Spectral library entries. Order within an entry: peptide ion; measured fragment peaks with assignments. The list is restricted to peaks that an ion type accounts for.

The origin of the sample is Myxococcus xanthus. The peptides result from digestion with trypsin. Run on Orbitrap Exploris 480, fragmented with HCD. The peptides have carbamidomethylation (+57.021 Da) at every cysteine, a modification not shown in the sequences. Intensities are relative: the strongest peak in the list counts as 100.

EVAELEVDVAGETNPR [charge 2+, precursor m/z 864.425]
272.171	22	y2
282.145	15	b3-18
300.155	16	b3
314.171	13	int. AEL
342.203	6	int. LEV
372.178	7	int. ELE
386.213	7	y3
401.204	6	a4
411.187	20	b4-18
413.242	5	int. VAEL
429.198	33	b4
443.211	15	int. AELE
457.231	5	int. LEVD
487.263	17	y4
524.273	14	b5-18
542.283	20	b5
616.302	9	y5
653.315	11	b6-18
671.323	23	b6
673.326	65	y6
744.363	73	y7
770.391	6	b7
843.429	34	y8
885.417	11	b8
958.458	100	y9
984.495	5	b9
1057.526	80	y10
1168.569	10	y11-18
1186.570	88	y11
1299.655	45	y12
1428.691	17	y13
1499.733	17	y14
Certainty: very strong, 99%